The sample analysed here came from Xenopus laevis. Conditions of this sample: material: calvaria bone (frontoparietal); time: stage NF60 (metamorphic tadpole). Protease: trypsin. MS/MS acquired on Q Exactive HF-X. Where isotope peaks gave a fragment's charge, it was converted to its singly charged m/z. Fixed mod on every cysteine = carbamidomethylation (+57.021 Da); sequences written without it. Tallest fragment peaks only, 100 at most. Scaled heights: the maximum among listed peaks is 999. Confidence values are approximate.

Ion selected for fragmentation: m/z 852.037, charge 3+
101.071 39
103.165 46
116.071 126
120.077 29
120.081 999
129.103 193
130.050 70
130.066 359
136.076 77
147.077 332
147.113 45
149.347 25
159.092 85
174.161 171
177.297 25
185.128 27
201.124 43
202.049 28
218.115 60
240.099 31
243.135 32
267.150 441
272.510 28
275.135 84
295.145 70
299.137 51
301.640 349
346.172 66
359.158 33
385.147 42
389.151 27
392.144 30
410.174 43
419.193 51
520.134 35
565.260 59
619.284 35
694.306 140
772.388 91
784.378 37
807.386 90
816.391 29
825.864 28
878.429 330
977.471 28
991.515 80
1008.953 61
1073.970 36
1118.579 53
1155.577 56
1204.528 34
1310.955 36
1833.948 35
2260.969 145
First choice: FFDECDIDDDKYIALEEW[Dioxidation]AK - 40%; other - 60%
Peaks accounted for:
m/z 147.113: y1
m/z 565.260: y4
m/z 694.306: y5
m/z 807.386: y6
m/z 878.429: y7
m/z 991.515: y8
m/z 295.145: b2
m/z 410.174: b3
m/z 129.103: y1-H2O
m/z 201.124: y2-NH3
m/z 419.193: y3-NH3
m/z 267.150: a2
m/z 185.128: IA internal
m/z 243.135: LE internal
m/z 359.158: DDK internal
m/z 389.151: CDI internal
m/z 392.144: FDE internal
m/z 520.134: DECD internal
m/z 120.081: immonium F
m/z 136.076: immonium Y
m/z 159.092: immonium W